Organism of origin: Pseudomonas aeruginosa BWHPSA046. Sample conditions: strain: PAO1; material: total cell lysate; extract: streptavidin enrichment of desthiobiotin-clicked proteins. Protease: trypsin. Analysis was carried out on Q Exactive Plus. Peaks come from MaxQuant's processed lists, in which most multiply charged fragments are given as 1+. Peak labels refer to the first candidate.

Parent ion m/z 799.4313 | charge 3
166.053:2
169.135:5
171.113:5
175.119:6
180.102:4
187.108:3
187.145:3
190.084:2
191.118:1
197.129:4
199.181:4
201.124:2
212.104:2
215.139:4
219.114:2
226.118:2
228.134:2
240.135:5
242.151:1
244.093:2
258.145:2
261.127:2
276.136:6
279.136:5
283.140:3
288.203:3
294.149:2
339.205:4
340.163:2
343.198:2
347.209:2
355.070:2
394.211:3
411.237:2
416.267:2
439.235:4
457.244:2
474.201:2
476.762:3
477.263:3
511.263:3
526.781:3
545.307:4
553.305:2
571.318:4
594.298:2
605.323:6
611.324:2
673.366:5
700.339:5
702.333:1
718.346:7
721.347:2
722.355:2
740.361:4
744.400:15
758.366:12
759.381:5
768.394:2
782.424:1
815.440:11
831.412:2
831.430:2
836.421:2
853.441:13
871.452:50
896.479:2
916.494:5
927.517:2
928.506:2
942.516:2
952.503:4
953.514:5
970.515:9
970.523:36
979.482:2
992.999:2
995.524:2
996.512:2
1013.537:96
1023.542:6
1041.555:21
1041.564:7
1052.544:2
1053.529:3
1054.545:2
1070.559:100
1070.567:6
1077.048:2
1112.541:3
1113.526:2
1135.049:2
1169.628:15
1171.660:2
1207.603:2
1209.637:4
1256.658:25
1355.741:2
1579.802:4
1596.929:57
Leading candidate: no peptide assigned